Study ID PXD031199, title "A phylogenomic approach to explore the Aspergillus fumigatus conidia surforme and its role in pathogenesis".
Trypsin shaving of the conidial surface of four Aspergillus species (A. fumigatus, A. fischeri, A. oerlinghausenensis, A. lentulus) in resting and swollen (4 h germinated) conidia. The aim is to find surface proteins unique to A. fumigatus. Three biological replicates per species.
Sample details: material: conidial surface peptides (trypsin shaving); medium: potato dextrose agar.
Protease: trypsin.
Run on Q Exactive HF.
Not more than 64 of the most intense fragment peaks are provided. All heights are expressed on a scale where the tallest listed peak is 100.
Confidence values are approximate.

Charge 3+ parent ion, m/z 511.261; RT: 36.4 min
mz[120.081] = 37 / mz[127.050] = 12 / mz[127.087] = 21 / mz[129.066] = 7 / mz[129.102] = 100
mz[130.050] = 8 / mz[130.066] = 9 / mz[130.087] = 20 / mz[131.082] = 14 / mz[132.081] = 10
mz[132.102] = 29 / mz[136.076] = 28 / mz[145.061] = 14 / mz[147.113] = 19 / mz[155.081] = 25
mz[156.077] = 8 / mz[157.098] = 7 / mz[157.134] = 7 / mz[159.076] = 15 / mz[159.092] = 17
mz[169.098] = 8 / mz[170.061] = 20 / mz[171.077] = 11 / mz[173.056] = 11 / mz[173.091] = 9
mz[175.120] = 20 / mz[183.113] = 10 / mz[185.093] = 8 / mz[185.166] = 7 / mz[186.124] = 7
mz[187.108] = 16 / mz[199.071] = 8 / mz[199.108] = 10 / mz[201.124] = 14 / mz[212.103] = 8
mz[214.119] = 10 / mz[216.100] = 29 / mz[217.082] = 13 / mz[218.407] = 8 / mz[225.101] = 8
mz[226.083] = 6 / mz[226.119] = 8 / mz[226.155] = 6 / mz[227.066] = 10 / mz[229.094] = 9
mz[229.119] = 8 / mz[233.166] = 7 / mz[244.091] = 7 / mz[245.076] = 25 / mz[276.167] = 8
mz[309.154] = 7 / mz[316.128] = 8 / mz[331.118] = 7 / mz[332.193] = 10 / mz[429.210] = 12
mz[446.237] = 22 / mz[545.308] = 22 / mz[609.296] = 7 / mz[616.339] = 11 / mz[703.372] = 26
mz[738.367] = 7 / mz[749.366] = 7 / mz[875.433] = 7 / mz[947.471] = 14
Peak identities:
147.113 y1+
332.193 y3+
446.237 y4+
545.308 y5+
616.339 y6+
703.372 y7+
214.119 b3+
429.210 b6+
129.102 y1-H2O+
130.087 y1-NH3+
201.124 y2-NH3+
186.124 a3+
Sequence: GGVSGALDTASAVNNAK
Probability: 0.75
Next best: GGVSGAIDTASAVNNAK [0.25]
Observed mass: 1530.761 Da